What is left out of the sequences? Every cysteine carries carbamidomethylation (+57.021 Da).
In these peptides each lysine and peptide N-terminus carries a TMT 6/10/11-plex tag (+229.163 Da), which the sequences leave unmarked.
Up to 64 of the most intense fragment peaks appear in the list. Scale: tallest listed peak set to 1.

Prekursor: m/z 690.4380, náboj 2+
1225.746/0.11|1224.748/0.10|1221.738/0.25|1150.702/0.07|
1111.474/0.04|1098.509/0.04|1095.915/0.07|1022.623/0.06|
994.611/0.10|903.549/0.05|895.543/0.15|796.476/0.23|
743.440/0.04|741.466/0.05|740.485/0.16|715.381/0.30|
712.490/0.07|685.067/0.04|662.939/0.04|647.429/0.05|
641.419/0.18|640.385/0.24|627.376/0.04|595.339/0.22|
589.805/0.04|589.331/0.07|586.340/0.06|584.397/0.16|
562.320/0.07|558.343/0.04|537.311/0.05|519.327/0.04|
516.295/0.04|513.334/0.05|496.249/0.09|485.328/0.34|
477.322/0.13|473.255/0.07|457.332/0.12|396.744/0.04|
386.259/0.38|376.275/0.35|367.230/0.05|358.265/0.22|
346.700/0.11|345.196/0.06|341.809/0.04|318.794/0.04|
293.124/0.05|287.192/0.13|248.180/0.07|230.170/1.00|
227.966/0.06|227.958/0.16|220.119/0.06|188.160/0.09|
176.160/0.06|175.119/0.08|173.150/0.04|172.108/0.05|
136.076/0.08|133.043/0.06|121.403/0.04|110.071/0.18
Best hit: GVVVGVYTK
How sure: confident
Mods: only the fixed ones
Formula: C59[13C]8H112N12[15N]2O16
Cleavages seen: 8 of 8
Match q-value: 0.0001
From protein: Cytosol aminopeptidase (loopin-1, Q7K2S9)
Residues: 42-50
Residues whose order the peaks leave open: none
Labelled peaks:
376.275: y1 +K
477.322: y2 +T
640.385: y3 +Y
796.476: y5 +GV
895.543: y6 +V
994.611: y7 +V
287.192: b1 +G
386.259: b2 +V
485.328: b3 +V
584.397: b4 +V
641.419: b5 +G
740.485: b6 +V
903.549: b7 +Y
358.265: a2
457.332: a3
712.490: a6
136.076: immonium Y
230.170: cleaved tag

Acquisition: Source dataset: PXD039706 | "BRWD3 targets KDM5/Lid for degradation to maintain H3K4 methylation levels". Material from Drosophila melanogaster was analysed. Sample conditions: material: embryos; time: 18-24 h after egg laying; extract: anti-HA immunoprecipitation; mixed conditions: BRWD3-HA IP and Oregon-R control IP, 3 replicates each. Peptides were generated by digestion with trypsin. For these measurements the instrument was Orbitrap Fusion and fragmentation was done by HCD.